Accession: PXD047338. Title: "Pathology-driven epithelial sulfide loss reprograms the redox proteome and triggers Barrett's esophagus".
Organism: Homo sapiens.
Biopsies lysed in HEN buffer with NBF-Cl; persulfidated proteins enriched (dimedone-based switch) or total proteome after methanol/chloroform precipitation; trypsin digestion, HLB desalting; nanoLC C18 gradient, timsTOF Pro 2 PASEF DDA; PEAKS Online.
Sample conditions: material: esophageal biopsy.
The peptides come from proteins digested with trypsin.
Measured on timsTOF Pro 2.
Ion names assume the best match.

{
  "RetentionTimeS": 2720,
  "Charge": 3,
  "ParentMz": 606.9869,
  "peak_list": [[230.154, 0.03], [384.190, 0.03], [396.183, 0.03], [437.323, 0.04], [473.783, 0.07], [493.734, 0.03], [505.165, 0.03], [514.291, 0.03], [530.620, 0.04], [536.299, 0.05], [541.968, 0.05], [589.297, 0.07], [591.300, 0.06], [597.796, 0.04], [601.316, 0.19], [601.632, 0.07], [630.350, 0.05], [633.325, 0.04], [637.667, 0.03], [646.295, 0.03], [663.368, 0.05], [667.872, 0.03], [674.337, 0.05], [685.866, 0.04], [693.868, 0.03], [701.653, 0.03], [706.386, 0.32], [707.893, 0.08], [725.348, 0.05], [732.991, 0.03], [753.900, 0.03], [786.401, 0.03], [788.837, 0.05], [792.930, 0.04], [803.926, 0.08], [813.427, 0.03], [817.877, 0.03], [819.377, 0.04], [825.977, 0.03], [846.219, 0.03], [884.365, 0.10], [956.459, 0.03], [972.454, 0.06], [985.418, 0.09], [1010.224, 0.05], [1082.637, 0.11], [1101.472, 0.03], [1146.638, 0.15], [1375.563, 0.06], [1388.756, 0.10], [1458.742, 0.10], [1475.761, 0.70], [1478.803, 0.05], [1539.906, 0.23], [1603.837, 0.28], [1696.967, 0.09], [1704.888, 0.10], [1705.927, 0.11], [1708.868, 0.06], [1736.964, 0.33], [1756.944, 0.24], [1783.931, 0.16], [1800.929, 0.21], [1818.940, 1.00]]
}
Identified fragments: y10(2+) at 630.350, y11 at 1388.756, y12 at 1475.761, y13 at 1603.837, y14 at 1704.888, y11-H2O(2+) at 685.866, y12-NH3 at 1458.742, p-NH3(3+) at 601.316, p at 1818.940
Rank 1: NTKSEIAELNRM(+15.99)IQR (prob. 0.90)
PTMs: oxidation on M12
Molecular formula: C74H131N25O26S
Mass error: -1.6 ppm
Explained intensity: 39%
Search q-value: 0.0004
Species: Homo sapiens